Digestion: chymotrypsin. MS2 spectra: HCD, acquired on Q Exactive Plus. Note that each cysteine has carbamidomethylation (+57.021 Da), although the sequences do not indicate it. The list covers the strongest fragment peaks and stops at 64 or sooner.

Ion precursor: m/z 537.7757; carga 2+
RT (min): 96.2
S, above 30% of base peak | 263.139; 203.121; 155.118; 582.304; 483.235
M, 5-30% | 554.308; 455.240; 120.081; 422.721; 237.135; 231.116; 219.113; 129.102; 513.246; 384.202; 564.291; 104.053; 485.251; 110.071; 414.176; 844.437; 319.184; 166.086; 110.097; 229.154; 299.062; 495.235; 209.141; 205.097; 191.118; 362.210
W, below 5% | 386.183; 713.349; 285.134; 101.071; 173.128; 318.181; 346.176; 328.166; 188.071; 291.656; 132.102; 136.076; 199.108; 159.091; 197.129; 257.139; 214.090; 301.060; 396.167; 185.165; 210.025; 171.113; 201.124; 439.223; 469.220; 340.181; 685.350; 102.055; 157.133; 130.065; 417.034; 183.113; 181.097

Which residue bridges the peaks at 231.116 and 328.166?
A gap of 97.050 fits proline (P), residue mass 97.053.

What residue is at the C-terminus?
F, that is, phenylalanine.

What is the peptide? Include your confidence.
VMPTFHVPF - very high, 98%

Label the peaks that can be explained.
104.053 = imm. M, 110.071 = imm. H, 120.081 = imm. F, 166.086 = y1, 203.121 = a2, 231.116 = b2, 263.139 = y2, 328.166 = b3, 346.176 = internal PTF, 362.210 = y3, 384.202 = internal FHV, 386.183 = internal TFH, 422.721 = y7++, 455.240 = b8++, 483.235 = internal PTFH, 485.251 = internal TFHV, 582.304 = internal PTFHV, 685.350 = a6, 713.349 = b6, 844.437 = y7

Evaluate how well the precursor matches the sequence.
Error 0.0 ppm vs. calculated m/z 537.7757.

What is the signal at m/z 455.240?
For m/z 455.240, the assignment is b8++: the first 8 residues (VMPTFHVP), charge 2+.

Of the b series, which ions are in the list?
b2, b3, b6 and b8.

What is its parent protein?
Apolipoprotein B-100 (APOB, P04114), residues 3745 to 3753.